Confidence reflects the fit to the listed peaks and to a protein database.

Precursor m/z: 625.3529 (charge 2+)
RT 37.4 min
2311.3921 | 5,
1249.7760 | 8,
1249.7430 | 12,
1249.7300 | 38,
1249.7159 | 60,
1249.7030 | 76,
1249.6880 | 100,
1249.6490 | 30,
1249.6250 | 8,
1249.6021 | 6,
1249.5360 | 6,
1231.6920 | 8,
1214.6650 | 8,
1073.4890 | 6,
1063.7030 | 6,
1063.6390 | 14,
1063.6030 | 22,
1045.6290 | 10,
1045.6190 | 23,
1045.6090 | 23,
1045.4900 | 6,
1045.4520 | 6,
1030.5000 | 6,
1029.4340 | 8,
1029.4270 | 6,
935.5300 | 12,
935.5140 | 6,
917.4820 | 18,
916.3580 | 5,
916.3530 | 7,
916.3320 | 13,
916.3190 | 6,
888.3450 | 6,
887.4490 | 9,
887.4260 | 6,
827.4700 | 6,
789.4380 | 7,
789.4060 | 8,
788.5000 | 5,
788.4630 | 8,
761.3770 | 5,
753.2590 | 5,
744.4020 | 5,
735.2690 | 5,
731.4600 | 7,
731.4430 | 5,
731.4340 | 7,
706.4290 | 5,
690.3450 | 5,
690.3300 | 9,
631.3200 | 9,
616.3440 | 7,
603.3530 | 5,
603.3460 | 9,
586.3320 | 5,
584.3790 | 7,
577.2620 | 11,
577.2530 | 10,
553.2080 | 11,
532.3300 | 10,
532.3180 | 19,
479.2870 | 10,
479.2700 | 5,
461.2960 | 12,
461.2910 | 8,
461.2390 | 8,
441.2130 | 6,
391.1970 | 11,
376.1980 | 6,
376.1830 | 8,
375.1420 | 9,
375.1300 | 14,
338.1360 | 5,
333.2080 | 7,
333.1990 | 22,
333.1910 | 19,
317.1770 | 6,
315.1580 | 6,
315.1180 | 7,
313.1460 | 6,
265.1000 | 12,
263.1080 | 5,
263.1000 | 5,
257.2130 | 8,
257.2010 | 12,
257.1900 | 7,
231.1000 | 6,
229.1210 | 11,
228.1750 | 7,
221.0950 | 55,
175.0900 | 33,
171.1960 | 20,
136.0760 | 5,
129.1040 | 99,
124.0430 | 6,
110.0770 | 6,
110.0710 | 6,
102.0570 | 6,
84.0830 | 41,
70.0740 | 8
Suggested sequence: GEKFDIVKKW
Reliability: 90%
Precursor error: +3.7 ppm
Share of listed intensity explained: 20%
Backbone bonds with an ion: 8 of 9
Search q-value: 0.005
Protein: Arfaptin-2 (ARFIP2, P53365)
Position in protein: 90-99
Organism: Homo sapiens
Stretches of unproven order: G1-E2
Marked peaks: {"y2": 333.1910, "y3": 461.2910, "y8++": 532.3180, "b5": 577.2620, "precursor-H2O++": 616.3440, "b6": 690.3450, "y6": 788.4630, "b7": 789.4060, "y7": 935.5300, "b9": 1045.6090, "y8-H2O": 1045.6190, "y8": 1063.6390, "precursor": 1249.6880}

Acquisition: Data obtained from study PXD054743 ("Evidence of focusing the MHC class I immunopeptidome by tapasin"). Species sampled: Homo sapiens. Recorded for this sample: strain: LCL 721.220; material: B-lymphoblast cell line; genotype: HLA-B*44:02 with tapasin; extract: MHC class I immunoaffinity purified peptides, acid eluted; fraction: 8. Protease digestion: not performed. Data were collected on TripleTOF 5600.